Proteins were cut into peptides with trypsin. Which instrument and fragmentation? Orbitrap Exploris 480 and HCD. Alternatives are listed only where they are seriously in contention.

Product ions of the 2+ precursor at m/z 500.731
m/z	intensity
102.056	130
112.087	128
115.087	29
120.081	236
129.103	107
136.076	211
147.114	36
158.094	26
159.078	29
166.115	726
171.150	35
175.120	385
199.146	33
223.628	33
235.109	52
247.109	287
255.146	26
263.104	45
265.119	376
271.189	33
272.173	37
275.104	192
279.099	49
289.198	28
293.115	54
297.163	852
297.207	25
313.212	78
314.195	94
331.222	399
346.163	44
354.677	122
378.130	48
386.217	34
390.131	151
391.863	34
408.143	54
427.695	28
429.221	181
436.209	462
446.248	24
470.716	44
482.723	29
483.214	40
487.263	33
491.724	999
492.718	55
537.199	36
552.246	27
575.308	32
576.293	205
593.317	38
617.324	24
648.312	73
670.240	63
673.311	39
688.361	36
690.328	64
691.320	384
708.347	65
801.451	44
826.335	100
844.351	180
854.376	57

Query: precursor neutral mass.
(m/z − 1.00728) × 2 = 999.447 Da.

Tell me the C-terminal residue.
R (arginine).

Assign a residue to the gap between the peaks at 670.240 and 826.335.
Spacing 156.095 -> arginine (R), residue mass 156.101.

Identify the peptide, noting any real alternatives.
  EYDFDRR [0.99]

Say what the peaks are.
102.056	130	a(1)
112.087	128	immonium R-NH3
115.087	29	unknown
120.081	236	immonium F
129.103	107	unknown
136.076	211	immonium Y
147.114	36	unknown
158.094	26	y(1)-NH3
159.078	29	unknown
166.115	726	unknown
171.150	35	unknown
175.120	385	y(1)
199.146	33	unknown
223.628	33	unknown
235.109	52	int DF-CO
247.109	287	unknown
255.146	26	unknown
263.104	45	int DF
265.119	376	a(2)
271.189	33	unknown
272.173	37	unknown
275.104	192	b(2)-H2O
279.099	49	int YD
289.198	28	unknown
293.115	54	b(2)
297.163	852	y(4)^2+
297.207	25	unknown
313.212	78	y(2)-H2O
314.195	94	y(2)-NH3
331.222	399	y(2)
346.163	44	y(5)-NH3^2+
354.677	122	y(5)^2+
378.130	48	int DFD
386.217	34	unknown
390.131	151	b(3)-H2O
391.863	34	unknown
408.143	54	b(3)
427.695	28	y(6)-NH3^2+
429.221	181	y(3)-NH3
436.209	462	y(6)^2+
446.248	24	y(3)
470.716	44	unknown
482.723	29	unknown
483.214	40	unknown
487.263	33	unknown
491.724	999	parent-H2O^2+
492.718	55	unknown
537.199	36	b(4)-H2O
552.246	27	unknown
575.308	32	y(4)-H2O
576.293	205	y(4)-NH3
593.317	38	y(4)
617.324	24	unknown
648.312	73	unknown
670.240	63	b(5)
673.311	39	unknown
688.361	36	unknown
690.328	64	unknown
691.320	384	y(5)-NH3
708.347	65	y(5)
801.451	44	unknown
826.335	100	b(6)
844.351	180	unknown
854.376	57	y(6)-NH3

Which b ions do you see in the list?
b2, b3, b5 and b6.

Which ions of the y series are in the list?
y1, y2, y3, y4, y5 and y6.

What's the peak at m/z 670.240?
m/z 670.240 = b(5); the first 5 residues (EYDFD), charge 1+.

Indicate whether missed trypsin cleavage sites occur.
Missed after R6; count 1.